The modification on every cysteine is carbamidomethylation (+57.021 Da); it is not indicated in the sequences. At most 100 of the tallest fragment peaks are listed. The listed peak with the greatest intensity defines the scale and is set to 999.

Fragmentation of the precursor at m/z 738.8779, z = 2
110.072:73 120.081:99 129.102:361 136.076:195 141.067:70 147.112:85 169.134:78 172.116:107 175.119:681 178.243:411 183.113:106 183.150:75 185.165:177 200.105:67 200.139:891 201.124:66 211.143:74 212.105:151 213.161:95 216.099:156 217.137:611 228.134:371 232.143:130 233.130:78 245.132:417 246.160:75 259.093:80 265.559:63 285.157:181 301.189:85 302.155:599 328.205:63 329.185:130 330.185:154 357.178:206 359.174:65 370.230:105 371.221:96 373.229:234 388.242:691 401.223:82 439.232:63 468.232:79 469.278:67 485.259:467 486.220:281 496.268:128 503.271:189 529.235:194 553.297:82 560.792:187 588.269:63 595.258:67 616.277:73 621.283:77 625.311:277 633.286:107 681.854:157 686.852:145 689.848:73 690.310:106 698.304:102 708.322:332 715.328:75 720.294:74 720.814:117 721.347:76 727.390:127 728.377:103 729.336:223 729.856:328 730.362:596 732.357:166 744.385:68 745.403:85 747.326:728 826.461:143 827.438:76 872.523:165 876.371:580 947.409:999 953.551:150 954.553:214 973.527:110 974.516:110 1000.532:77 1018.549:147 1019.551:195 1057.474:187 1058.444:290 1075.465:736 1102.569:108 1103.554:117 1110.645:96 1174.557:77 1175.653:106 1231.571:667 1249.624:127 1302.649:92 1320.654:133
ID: NIEEFVLEDGRR (confident, 99%)
Mods: none | Elemental formula: C63H101N19O22 | Error: +3.0 ppm | Bond coverage: 9 of 11 | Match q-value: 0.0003 | Neutral mass: 1475.741 Da
What each peak is: 175.119 y1+, 388.242 y3+, 503.271 y4+, 745.403 y6+, 496.268 y8++, 560.792 y9++, 1249.624 y10+, 625.311 y10++, 681.854 y11++, 228.134 b2+, 357.178 b3+, 486.220 b4+, 633.286 b5+, 732.357 b6+, 1302.649 b11+, 370.230 y3-H2O+, 371.221 y3-NH3+, 485.259 y4-H2O+, 727.390 y6-H2O+, 728.377 y6-NH3+, 826.461 y7-H2O+, 973.527 y8-H2O+, 974.516 y8-NH3+, 1102.569 y9-H2O+, 1103.554 y9-NH3+, 715.328 b6-NH3+, 827.438 b7-H2O+, 200.139 a2+, 329.185 a3+, 729.856 precursor-H2O++, 730.362 precursor-NH3++, 120.081 imm(F)

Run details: The sample is from Moorella thermoacetica ATCC 39073. The sample: strain: ATCC 39073. Protease for the digest: trypsin. Run on Orbitrap Fusion Lumos, fragmented with HCD.